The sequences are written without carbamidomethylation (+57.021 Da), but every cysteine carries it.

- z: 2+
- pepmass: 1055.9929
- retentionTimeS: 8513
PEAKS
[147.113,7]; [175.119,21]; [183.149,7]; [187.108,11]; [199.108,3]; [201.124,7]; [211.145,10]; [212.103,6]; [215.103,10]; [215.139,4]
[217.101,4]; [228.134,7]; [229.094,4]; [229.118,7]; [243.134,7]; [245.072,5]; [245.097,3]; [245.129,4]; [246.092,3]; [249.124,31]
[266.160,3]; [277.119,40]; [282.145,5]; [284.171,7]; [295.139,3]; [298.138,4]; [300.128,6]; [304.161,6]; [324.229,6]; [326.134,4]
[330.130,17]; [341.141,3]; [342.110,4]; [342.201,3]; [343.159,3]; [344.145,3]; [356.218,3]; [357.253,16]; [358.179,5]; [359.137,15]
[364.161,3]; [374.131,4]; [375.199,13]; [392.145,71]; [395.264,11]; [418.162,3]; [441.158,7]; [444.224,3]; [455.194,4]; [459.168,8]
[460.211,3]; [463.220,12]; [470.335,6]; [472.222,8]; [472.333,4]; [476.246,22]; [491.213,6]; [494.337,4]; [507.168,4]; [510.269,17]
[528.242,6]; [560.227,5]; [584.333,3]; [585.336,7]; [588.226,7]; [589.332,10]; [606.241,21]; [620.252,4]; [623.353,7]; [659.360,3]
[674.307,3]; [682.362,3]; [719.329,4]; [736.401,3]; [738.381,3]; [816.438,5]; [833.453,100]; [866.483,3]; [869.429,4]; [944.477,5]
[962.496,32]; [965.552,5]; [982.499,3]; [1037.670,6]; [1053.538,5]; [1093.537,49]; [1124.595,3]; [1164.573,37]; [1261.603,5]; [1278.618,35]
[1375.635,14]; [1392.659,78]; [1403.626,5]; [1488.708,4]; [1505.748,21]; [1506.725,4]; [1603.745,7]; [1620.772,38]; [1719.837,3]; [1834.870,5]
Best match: FEDVDINNAMEPFLTAER (prob. 99%)
PTMs: none
Precursor error: +1.7 ppm
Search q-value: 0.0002
Species: Caenorhabditis elegans
Measured neutral mass: 2109.971 Da
Residues whose order the peaks leave open: F1-E2
Peak identities:
m/z 175.119: y1
m/z 187.108: int DV-CO
m/z 201.124: int DI-CO
m/z 215.103: int DV
m/z 215.139: int LT
m/z 228.134: int IN
m/z 229.094: int NN
m/z 229.118: int DI
m/z 245.129: int PF
m/z 249.124: a2
m/z 277.119: b2
m/z 304.161: y2
m/z 326.134: int EDV-H2O
m/z 330.130: int DVD
m/z 343.159: int DIN
m/z 344.145: int EDV
m/z 375.199: y3
m/z 392.145: b3
m/z 463.220: a4
m/z 476.246: y4
m/z 491.213: b4
m/z 588.226: b5-H2O
m/z 589.332: y5
m/z 606.241: b5
m/z 719.329: b6
m/z 736.401: y6
m/z 833.453: y7
m/z 944.477: y8-H2O
m/z 962.496: y8
m/z 1093.537: y9
m/z 1164.573: y10
m/z 1278.618: y11
m/z 1375.635: y12-NH3
m/z 1392.659: y12
m/z 1488.708: y13-NH3
m/z 1505.748: y13
m/z 1603.745: y14-NH3
m/z 1620.772: y14
m/z 1719.837: y15
m/z 1834.870: y16

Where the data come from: The study covers Caenorhabditis elegans and Homo sapiens. Enzyme: trypsin. Fragment spectra were generated by HCD and measured on Q Exactive HF.